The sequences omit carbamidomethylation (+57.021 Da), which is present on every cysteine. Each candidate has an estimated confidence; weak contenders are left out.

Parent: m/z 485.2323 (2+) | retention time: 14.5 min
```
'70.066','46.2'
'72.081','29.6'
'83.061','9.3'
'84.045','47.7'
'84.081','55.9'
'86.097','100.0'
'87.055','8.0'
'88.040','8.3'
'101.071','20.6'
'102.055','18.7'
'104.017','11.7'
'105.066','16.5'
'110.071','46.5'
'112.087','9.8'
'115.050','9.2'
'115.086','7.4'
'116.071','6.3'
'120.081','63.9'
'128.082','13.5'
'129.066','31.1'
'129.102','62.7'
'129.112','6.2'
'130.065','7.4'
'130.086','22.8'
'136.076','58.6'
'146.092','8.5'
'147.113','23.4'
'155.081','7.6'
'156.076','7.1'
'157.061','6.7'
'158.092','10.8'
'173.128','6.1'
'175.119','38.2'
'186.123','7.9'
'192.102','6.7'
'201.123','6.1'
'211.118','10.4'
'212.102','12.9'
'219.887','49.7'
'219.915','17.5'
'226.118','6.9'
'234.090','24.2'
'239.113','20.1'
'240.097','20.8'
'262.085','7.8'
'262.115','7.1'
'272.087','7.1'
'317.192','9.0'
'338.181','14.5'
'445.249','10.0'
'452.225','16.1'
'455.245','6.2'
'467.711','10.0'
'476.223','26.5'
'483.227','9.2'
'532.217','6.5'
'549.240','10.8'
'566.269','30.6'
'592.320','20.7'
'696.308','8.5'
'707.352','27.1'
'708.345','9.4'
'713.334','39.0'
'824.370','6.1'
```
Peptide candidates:
- QQFNNYR	0.99
Error: +3.7 ppm; Backbone bonds with an ion: 5 of 6; Species: Plasmodium falciparum; Observed mass: 968.450 Da
Fragment matches: imm(Q-NH3) at 84.045; imm(N) at 87.055; a1 at 101.071; imm(R-NH3) at 112.087; imm(F) at 120.081; imm(R) at 129.112; imm(Y) at 136.076; y1-NH3 at 158.092; y1 at 175.119; b2-H2O at 239.113; b2-NH3 at 240.097; y2 at 338.181; y3 at 452.225; parent-H2O²⁺ at 476.223; y4-NH3 at 549.240; y4 at 566.269; y5-NH3 at 696.308; y5 at 713.334; y6-NH3 at 824.370

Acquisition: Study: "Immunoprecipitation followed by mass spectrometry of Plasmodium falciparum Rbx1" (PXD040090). organism=Plasmodium falciparum 3D7. Parasite lysates (NP-40) immunoprecipitated with Myc-Trap beads; eluates stacked on SDS-PAGE, in-gel trypsin digestion; LC-MS/MS on Q Exactive HF with HCD fragmentation. Proteins were subjected to digestion with trypsin. Spectra were recorded on Q Exactive HF using HCD fragmentation.